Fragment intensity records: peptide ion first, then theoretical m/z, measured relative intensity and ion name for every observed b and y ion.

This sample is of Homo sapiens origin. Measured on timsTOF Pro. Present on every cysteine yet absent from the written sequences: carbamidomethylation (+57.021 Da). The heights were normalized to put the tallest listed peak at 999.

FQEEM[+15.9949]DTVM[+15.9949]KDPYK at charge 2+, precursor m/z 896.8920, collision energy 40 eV
* 276.1343, 999 <b(2)>
* 310.1761, 254 <y(2)>
* 405.1768, 394 <b(3)>
* 407.2289, 596 <y(3)>
* 522.2559, 605 <y(4)>
* 534.2195, 412 <b(4)>
* 650.3508, 403 <y(5)>
* 681.2549, 561 <b(5)>
* 797.3862, 377 <y(6)>
* 896.4546, 622 <y(7)>
* 996.3979, 184 <b(8)>
* 997.5023, 430 <y(8)>
* 1112.5293, 202 <y(9)>

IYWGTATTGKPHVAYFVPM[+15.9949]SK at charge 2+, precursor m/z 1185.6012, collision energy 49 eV
* 478.2330, 999 <y(4)>
* 520.2554, 348 <b(4)>
* 577.3014, 279 <y(5)>
* 692.3402, 168 <b(6)>
* 724.3698, 360 <y(6)>
* 793.3879, 285 <b(7)>
* 1079.5520, 323 <b(10)>
* 1176.6047, 341 <b(11)>
* 1291.6504, 205 <y(11)>
* 1678.8622, 62 <y(15)>

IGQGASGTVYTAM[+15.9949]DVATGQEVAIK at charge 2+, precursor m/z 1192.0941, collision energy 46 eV
* 331.2340, 999 <y(3)>
* 430.3024, 784 <y(4)>
* 559.3450, 692 <y(5)>
* 672.3311, 553 <b(8)>
* 744.4250, 615 <y(7)>
* 771.3995, 461 <b(9)>
* 845.4727, 830 <y(8)>
* 916.5098, 968 <y(9)>
* 934.4629, 645 <b(10)>
* 1015.5782, 784 <y(10)>
* 1035.5105, 169 <b(11)>

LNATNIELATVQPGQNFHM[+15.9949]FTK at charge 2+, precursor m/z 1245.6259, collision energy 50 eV
* 228.1343, 999 <b(2)>
* 248.1605, 255 <y(2)>
* 299.1714, 393 <b(3)>
* 395.2289, 436 <y(3)>
* 400.2191, 489 <b(4)>
* 514.2620, 829 <b(5)>
* 542.2643, 765 <y(4)>
* 627.3461, 659 <b(6)>
* 679.3232, 340 <y(5)>
* 756.3887, 563 <b(7)>
* 826.3916, 648 <y(6)>
* 869.4727, 542 <b(8)>
* 940.4346, 159 <y(7)>
* 940.5098, 723 <b(9)>
* 1041.5575, 351 <b(10)>
* 1125.5146, 106 <y(9)>
* 1140.6259, 106 <b(11)>
* 1222.5674, 372 <y(10)>
* 1268.6844, 106 <b(12)>
* 1350.6260, 468 <y(11)>
* 1550.7421, 106 <y(13)>

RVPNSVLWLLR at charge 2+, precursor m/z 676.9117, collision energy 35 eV
* 288.2030, 699 <y(2)>
* 467.2725, 537 <b(4)>
* 554.3045, 674 <b(5)>
* 587.3664, 437 <y(4)>
* 653.3729, 999 <b(6)>
* 700.4504, 599 <y(5)>
* 766.4570, 175 <b(7)>
* 799.5189, 325 <y(6)>
* 886.5509, 362 <y(7)>
* 952.5363, 137 <b(8)>
* 1065.6204, 674 <b(9)>
* 1097.6466, 799 <y(9)>
* 1178.7045, 849 <b(10)>
* 1196.7150, 125 <y(10)>

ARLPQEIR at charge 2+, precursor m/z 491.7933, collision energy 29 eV
* 228.1455, 222 <b(2)>
* 288.2030, 605 <y(2)>
* 341.2296, 161 <b(3)>
* 417.2456, 229 <y(3)>
* 545.3042, 200 <y(4)>
* 566.3409, 286 <b(5)>
* 642.3569, 774 <y(5)>
* 695.3835, 999 <b(6)>
* 755.4410, 537 <y(6)>
* 808.4676, 43 <b(7)>

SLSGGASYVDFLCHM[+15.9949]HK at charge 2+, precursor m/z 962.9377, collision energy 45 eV
* 402.1983, 561 <b(5)>
* 431.2071, 999 <y(3)>
* 473.2354, 616 <b(6)>
* 560.2675, 575 <b(7)>
* 568.2661, 424 <y(4)>
* 723.3308, 739 <b(8)>
* 728.2967, 794 <y(5)>
* 822.3992, 150 <b(9)>
* 841.3807, 575 <y(6)>
* 937.4261, 329 <b(10)>
* 988.4492, 438 <y(7)>
* 1084.4945, 616 <b(11)>
* 1103.4761, 150 <y(8)>
* 1202.5446, 465 <y(9)>
* 1452.6399, 410 <y(11)>

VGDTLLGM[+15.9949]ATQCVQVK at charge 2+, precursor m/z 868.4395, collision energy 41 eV
* 272.1241, 837 <b(3)>
* 373.1718, 828 <b(4)>
* 374.2398, 466 <y(3)>
* 473.3082, 894 <y(4)>
* 486.2558, 999 <b(5)>
* 599.3399, 790 <b(6)>
* 633.3389, 95 <y(5)>
* 656.3614, 542 <b(7)>
* 761.3975, 447 <y(6)>
* 803.3968, 476 <b(8)>
* 862.4451, 809 <y(7)>
* 874.4339, 390 <b(9)>
* 933.4822, 209 <y(8)>
* 1080.5176, 114 <y(9)>
* 1137.5391, 323 <y(10)>
* 1250.6232, 247 <y(11)>
* 1263.5708, 542 <b(12)>
* 1362.6392, 257 <b(13)>
* 1363.7073, 390 <y(12)>

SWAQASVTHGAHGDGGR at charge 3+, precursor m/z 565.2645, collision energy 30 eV
* 232.1404, 114 <y(2)>
* 274.1186, 510 <b(2)>
* 289.1619, 313 <y(3)>
* 345.1557, 209 <b(3)>
* 404.1888, 96 <y(4)>
* 432.1970, 259 <y(9)^2>
* 461.2103, 224 <y(5)>
* 473.2143, 227 <b(4)>
* 482.7208, 269 <y(10)^2>
* 532.2550, 155 <y(11)^2>
* 544.2514, 67 <b(5)>
* 575.7711, 140 <y(12)^2>
* 598.2692, 362 <y(6)>
* 611.2896, 999 <y(13)^2>
* 631.2834, 40 <b(6)>
* 669.3063, 239 <y(7)>
* 675.3189, 397 <y(14)^2>
* 710.8375, 620 <y(15)^2>
* 726.3278, 622 <y(8)>
* 803.8771, 89 <y(16)^2>
* 831.3995, 42 <b(8)>
* 863.3867, 160 <y(9)>
* 964.4344, 24 <y(10)>
* 1025.4800, 76 <b(10)>
* 1063.5028, 71 <y(11)>
* 1150.5348, 20 <y(12)>
* 1221.5719, 20 <y(13)>

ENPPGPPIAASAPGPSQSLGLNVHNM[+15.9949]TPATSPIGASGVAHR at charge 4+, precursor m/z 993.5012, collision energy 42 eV
* 341.1456, 988 <b(3)>
* 434.2434, 725 <y(9)^2>
* 482.7698, 536 <y(10)^2>
* 495.2198, 715 <b(5)>
* 539.3049, 768 <y(5)>
* 612.3282, 683 <y(13)^2>
* 626.3369, 515 <y(6)>
* 660.8546, 263 <y(14)^2>
* 697.3740, 421 <y(7)>
* 754.3954, 558 <y(8)>
* 784.8961, 999 <y(16)^2>
* 802.4094, 252 <b(8)>
* 841.9176, 662 <y(17)^2>
* 873.4465, 231 <b(9)>
* 964.5323, 273 <y(10)>
* 1102.5527, 347 <b(12)>
* 1158.5975, 768 <y(23)^2>
* 1223.6492, 473 <y(13)>
* 1266.1428, 589 <y(25)^2>
* 1358.1852, 347 <y(27)^2>
* 1435.2223, 379 <y(29)^2>

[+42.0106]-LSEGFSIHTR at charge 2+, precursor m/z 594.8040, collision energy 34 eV
* 243.1339, 465 <b(2)>
* 276.1666, 575 <y(2)>
* 413.2256, 649 <y(3)>
* 429.1980, 240 <b(4)>
* 526.3096, 420 <y(4)>
* 576.2664, 320 <b(5)>
* 613.3416, 999 <y(5)>
* 663.2985, 275 <b(6)>
* 760.4100, 350 <y(6)>
* 817.4315, 440 <y(7)>
* 946.4741, 844 <y(8)>
* 1033.5061, 430 <y(9)>